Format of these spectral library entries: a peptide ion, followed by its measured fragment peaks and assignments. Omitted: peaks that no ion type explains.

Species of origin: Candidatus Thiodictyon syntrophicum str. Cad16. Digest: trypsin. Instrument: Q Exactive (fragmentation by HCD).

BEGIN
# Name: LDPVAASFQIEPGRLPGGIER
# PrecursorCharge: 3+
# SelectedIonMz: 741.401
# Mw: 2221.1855
mass/charge,rel_int,Ion
143.081,2,internal-AA
158.092,2,y1-NH3
169.133,45,internal-PV-CO
175.119,10,y1
197.128,20,internal-PV
201.123,2,a2
228.134,3,internal-GGI
229.118,4,b2
268.165,13,internal-PVA
312.155,2,internal-DPV
339.201,4,internal-PVAA
400.218,4,y3-NH3
426.235,2,internal-PVAAS
526.303,18,y10^2
590.824,3,y11^2
628.339,4,y6
665.366,10,y19^3
665.698,23,y19^3 isotope
784.934,9,y14^2
828.445,34,y15^2
863.965,30,y16^2
890.481,4,y17-H2O^2
899.483,100,y17^2
949.017,23,y18^2
997.543,20,y19^2
1034.566,4,y10-NH3
END
Match probability: 99%

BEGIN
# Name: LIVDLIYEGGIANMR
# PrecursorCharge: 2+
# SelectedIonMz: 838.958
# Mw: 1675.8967
mass/charge,rel_int,Ion
175.119,4,y1
199.181,31,a2
227.176,30,b2
328.187,21,internal-IVD
342.203,18,internal-DLI
413.277,8,a4
423.262,4,b4-H2O
441.271,26,b4
491.241,14,y4
526.362,4,a5
554.356,15,b5
604.329,4,y5
661.347,10,y6
718.366,36,y7
847.413,25,y8
1010.475,100,y9
1123.562,30,y10
1236.646,12,y11
1351.672,17,y12
1450.743,15,y13
END
Match probability: 99%